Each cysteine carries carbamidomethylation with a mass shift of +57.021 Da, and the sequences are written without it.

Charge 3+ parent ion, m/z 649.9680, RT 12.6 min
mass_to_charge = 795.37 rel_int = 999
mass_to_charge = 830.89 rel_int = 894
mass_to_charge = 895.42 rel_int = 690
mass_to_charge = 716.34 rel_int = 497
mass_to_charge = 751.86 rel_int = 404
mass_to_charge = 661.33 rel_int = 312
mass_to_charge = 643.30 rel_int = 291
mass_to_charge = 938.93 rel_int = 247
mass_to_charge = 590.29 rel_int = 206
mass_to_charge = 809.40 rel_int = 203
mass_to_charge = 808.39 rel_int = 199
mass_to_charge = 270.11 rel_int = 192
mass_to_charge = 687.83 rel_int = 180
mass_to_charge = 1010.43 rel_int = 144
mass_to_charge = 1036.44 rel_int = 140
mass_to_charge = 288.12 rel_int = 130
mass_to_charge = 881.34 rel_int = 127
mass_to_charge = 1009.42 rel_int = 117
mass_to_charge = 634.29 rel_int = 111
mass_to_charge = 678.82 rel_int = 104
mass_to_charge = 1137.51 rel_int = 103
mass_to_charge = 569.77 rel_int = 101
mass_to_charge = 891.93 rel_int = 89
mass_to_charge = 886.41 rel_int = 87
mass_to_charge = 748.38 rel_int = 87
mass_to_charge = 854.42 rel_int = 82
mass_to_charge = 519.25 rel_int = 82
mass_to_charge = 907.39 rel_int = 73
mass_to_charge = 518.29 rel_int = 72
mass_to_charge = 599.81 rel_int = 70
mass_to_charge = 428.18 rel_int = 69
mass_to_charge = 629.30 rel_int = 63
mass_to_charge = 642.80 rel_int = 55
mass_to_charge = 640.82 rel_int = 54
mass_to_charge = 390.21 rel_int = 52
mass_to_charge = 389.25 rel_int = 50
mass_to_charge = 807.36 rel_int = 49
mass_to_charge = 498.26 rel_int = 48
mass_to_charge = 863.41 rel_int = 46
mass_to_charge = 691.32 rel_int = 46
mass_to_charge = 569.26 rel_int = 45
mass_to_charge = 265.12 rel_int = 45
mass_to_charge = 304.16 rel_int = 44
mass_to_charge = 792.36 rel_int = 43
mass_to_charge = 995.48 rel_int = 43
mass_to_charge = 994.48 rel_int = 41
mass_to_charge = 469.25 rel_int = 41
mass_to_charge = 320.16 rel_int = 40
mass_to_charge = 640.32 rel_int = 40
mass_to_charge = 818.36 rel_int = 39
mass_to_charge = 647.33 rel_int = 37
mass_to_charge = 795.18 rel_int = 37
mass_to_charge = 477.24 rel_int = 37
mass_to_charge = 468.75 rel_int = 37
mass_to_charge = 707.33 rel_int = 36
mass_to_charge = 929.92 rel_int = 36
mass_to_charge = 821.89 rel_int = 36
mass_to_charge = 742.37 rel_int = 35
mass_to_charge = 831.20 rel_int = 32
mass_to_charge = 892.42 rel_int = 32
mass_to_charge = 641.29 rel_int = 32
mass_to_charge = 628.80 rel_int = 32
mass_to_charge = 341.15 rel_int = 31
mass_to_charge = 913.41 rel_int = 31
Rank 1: ASEASAGPREEDTEELTR
Certainty: 99%
Formula: C77H126N24O35
Precursor mass error: +0.2 ppm
Cleavages seen: 12 of 17
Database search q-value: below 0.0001
Protein match: Tetratricopeptide repeat protein (MXAN_1423, Q1DCE3)
Species: Myxococcus xanthus
Residues the ladder does not order: P8-E11, L16-R18
Peak assignments:
mass_to_charge = 795.37 rel_int = 999 ann = y14++
mass_to_charge = 830.89 rel_int = 894 ann = y15++
mass_to_charge = 895.42 rel_int = 690 ann = y16++
mass_to_charge = 716.34 rel_int = 497 ann = y12++
mass_to_charge = 751.86 rel_int = 404 ann = y13++
mass_to_charge = 661.33 rel_int = 312 ann = n/a
mass_to_charge = 643.30 rel_int = 291 ann = n/a
mass_to_charge = 938.93 rel_int = 247 ann = y17++
mass_to_charge = 590.29 rel_int = 206 ann = n/a
mass_to_charge = 809.40 rel_int = 203 ann = b9-H2O
mass_to_charge = 808.39 rel_int = 199 ann = n/a
mass_to_charge = 270.11 rel_int = 192 ann = b3-H2O
mass_to_charge = 687.83 rel_int = 180 ann = y11++
mass_to_charge = 1010.43 rel_int = 144 ann = n/a
mass_to_charge = 1036.44 rel_int = 140 ann = n/a
mass_to_charge = 288.12 rel_int = 130 ann = b3
mass_to_charge = 881.34 rel_int = 127 ann = n/a
mass_to_charge = 1009.42 rel_int = 117 ann = n/a
mass_to_charge = 634.29 rel_int = 111 ann = n/a
mass_to_charge = 678.82 rel_int = 104 ann = y11-H2O++
mass_to_charge = 1137.51 rel_int = 103 ann = n/a
mass_to_charge = 569.77 rel_int = 101 ann = n/a
mass_to_charge = 891.93 rel_int = 89 ann = n/a
mass_to_charge = 886.41 rel_int = 87 ann = y16-H2O++
mass_to_charge = 748.38 rel_int = 87 ann = y6
mass_to_charge = 854.42 rel_int = 82 ann = n/a
mass_to_charge = 519.25 rel_int = 82 ann = n/a
mass_to_charge = 907.39 rel_int = 73 ann = n/a
mass_to_charge = 518.29 rel_int = 72 ann = y4
mass_to_charge = 599.81 rel_int = 70 ann = n/a
mass_to_charge = 428.18 rel_int = 69 ann = b5-H2O
mass_to_charge = 629.30 rel_int = 63 ann = n/a
mass_to_charge = 642.80 rel_int = 55 ann = n/a
mass_to_charge = 640.82 rel_int = 54 ann = n/a
mass_to_charge = 390.21 rel_int = 52 ann = n/a
mass_to_charge = 389.25 rel_int = 50 ann = y3
mass_to_charge = 807.36 rel_int = 49 ann = n/a
mass_to_charge = 498.26 rel_int = 48 ann = n/a
mass_to_charge = 863.41 rel_int = 46 ann = y7
mass_to_charge = 691.32 rel_int = 46 ann = n/a
mass_to_charge = 569.26 rel_int = 45 ann = n/a
mass_to_charge = 265.12 rel_int = 45 ann = n/a
mass_to_charge = 304.16 rel_int = 44 ann = n/a
mass_to_charge = 792.36 rel_int = 43 ann = n/a
mass_to_charge = 995.48 rel_int = 43 ann = n/a
mass_to_charge = 994.48 rel_int = 41 ann = n/a
mass_to_charge = 469.25 rel_int = 41 ann = n/a
mass_to_charge = 320.16 rel_int = 40 ann = n/a
mass_to_charge = 640.32 rel_int = 40 ann = n/a
mass_to_charge = 818.36 rel_int = 39 ann = n/a
mass_to_charge = 647.33 rel_int = 37 ann = y5
mass_to_charge = 795.18 rel_int = 37 ann = n/a
mass_to_charge = 477.24 rel_int = 37 ann = n/a
mass_to_charge = 468.75 rel_int = 37 ann = n/a
mass_to_charge = 707.33 rel_int = 36 ann = y12-H2O++
mass_to_charge = 929.92 rel_int = 36 ann = y17-H2O++
mass_to_charge = 821.89 rel_int = 36 ann = y15-H2O++
mass_to_charge = 742.37 rel_int = 35 ann = n/a
mass_to_charge = 831.20 rel_int = 32 ann = n/a
mass_to_charge = 892.42 rel_int = 32 ann = n/a
mass_to_charge = 641.29 rel_int = 32 ann = n/a
mass_to_charge = 628.80 rel_int = 32 ann = n/a
mass_to_charge = 341.15 rel_int = 31 ann = b4-H2O
mass_to_charge = 913.41 rel_int = 31 ann = n/a

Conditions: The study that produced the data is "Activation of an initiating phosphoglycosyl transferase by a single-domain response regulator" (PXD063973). The material is from Myxococcus xanthus DK 1622. Protease used: trypsin. The mass spectrometer used was Orbitrap Exploris 480, with HCD as the fragmentation method.